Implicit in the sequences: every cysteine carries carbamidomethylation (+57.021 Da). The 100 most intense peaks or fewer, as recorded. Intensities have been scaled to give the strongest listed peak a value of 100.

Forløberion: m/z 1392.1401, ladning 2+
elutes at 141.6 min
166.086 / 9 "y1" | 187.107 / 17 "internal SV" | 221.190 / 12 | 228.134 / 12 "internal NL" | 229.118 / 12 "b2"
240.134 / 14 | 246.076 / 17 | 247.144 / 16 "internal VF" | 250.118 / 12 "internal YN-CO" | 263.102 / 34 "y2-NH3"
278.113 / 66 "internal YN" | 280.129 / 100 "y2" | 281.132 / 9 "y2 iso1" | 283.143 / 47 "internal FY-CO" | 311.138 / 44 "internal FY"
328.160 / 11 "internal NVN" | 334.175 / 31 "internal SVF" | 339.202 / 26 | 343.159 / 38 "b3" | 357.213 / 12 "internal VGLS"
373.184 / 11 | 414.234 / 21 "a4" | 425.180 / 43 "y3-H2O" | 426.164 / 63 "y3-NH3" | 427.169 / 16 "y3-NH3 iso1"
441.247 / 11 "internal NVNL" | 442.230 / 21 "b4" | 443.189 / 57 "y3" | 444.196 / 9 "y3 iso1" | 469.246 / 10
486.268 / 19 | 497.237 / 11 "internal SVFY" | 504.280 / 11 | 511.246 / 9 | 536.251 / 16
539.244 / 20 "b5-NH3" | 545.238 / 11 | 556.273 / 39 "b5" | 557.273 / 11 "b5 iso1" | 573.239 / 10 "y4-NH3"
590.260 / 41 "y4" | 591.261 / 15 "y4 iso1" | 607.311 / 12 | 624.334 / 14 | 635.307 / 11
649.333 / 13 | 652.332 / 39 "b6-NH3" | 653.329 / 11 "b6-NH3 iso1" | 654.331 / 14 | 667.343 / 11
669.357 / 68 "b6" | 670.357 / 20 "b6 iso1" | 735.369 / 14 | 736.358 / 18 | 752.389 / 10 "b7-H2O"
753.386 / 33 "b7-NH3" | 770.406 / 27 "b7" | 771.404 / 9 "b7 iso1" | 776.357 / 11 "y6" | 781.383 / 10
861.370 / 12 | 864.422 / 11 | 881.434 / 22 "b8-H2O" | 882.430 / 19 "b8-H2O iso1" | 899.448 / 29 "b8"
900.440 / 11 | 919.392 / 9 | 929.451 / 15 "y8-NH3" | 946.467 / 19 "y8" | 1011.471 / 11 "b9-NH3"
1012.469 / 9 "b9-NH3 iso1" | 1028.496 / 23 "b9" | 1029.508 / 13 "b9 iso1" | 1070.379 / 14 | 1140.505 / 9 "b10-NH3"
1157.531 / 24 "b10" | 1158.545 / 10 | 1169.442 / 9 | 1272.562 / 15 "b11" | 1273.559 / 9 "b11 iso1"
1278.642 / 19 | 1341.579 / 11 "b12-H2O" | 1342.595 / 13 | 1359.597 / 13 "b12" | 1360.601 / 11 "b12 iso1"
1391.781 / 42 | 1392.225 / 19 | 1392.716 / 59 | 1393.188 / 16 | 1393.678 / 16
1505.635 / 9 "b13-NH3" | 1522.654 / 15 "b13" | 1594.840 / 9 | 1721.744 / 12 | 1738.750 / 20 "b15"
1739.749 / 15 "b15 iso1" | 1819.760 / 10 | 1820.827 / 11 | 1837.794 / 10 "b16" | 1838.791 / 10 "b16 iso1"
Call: LDNVNLTEEEDSYTDVGLSVFYNF
P(correct): 0.90
Could also be: nothing close
Chemical formula: C124H179N27O46
Calculated monoisotopic mass: 2782.2498 Da
Precursor error: +5.7 ppm
Share of listed intensity explained: 71%
Measured neutral mass: 2782.266 Da
Residues whose order the peaks leave open: L1-D2, T14-D15, G17-L18, S19-V20

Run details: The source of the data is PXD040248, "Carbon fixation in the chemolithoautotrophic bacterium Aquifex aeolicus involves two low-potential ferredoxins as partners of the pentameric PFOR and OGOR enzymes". The sample was taken from Aquifex aeolicus. The sample: strain: VF5; material: cells; medium: SME mineral medium with H2/CO2 and thiosulfate; time: late exponential phase; extract: soluble fraction. The enzyme used for digestion was trypsin. MS2 spectra: HCD, acquired on Q Exactive.